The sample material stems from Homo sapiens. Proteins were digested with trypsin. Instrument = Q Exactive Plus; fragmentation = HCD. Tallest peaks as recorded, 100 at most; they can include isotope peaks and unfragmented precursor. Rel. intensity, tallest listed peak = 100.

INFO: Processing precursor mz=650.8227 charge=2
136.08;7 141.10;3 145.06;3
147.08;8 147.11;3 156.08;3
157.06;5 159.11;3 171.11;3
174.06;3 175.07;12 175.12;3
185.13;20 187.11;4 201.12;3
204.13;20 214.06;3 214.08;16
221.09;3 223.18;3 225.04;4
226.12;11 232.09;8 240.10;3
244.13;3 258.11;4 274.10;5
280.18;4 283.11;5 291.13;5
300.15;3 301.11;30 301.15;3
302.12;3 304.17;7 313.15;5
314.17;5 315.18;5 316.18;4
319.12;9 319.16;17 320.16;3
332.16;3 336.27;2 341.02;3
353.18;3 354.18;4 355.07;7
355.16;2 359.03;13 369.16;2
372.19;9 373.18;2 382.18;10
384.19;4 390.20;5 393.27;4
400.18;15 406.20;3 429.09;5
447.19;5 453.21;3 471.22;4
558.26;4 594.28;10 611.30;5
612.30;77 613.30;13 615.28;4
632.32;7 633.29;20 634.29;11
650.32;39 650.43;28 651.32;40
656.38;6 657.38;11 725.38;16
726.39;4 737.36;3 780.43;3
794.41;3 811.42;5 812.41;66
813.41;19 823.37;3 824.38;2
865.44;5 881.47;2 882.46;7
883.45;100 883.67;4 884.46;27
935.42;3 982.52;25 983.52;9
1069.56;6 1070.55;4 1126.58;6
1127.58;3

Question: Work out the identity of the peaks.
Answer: 883.45 y8, 612.30 y5, 812.41 y7, 301.11 b4-H2O, 884.46 y8 M+1, 982.52 y9, 185.13 y1, 813.41 y7 M+1, 725.38 y6, 214.08 b3-H2O, 400.18 b5-H2O, 613.30 y5 M+1, 175.07 b2, 226.12 PQ internal, 319.12 b4, 983.52 y9 M+1, 232.09 b3, 147.08 a2, 1069.56 y10, 1126.58 y11, 313.15 PQS internal, 157.06 b2-H2O, 865.44 y8-H2O, 291.13 a4, 187.11 SV internal, 471.22 b6-H2O, 558.26 b7-H2O, 726.39 y6 M+1, 300.15 y2, 201.12 SL internal, 1127.58 y11 M+1, 794.41 y7-H2O, 159.11 SV-CO internal, 244.13 GSV internal, 171.11 VA internal, 145.06 SG internal, 302.12 b4-H2O M+1

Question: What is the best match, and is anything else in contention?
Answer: SSGSVASLPQSDR[Label:13C(6)15N(4)]
Probability correct: 0.99